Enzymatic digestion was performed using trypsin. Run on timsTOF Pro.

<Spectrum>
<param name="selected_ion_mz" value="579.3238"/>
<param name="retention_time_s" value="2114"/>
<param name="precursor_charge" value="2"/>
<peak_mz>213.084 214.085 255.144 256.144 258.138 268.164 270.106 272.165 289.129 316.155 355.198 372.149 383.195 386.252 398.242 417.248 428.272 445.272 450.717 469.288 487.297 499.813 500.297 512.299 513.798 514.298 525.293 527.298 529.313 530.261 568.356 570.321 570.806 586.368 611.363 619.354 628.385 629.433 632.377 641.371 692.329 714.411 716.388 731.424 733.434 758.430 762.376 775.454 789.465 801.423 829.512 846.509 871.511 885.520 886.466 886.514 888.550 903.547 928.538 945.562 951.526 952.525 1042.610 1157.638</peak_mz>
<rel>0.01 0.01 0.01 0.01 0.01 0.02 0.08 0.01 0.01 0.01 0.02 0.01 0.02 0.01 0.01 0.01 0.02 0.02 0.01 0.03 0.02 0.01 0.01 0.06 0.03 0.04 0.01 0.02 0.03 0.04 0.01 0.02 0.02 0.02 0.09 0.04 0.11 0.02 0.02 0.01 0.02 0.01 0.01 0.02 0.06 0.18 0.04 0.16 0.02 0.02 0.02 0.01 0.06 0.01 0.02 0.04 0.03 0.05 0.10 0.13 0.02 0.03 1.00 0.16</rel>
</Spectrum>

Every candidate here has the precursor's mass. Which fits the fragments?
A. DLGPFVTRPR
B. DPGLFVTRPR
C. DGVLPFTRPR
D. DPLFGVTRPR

Answer: B
Matched b and y ions per candidate: 8 for A, 12 for B, 5 for C and 8 for D.

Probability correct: 99%
Ions assigned: 213.08: b2, 255.14: y2-NH3, 268.16: PGL internal, 270.11: b3, 355.20: a4, 383.20: b4, 417.25: GLFV internal, 428.27: y3, 512.30: y4-NH3, 514.30: PGLFV internal, 529.31: y4, 530.26: b5, 570.32: precursor-H2O²⁺, 570.81: precursor-NH3²⁺, 611.36: y5-NH3, 628.39: y5, 758.43: y6-NH3, 775.45: y6, 871.51: y7-NH3, 886.47: b8, 888.55: y7, 928.54: y8-NH3, 945.56: y8, 1042.61: y9, 1157.64: precursor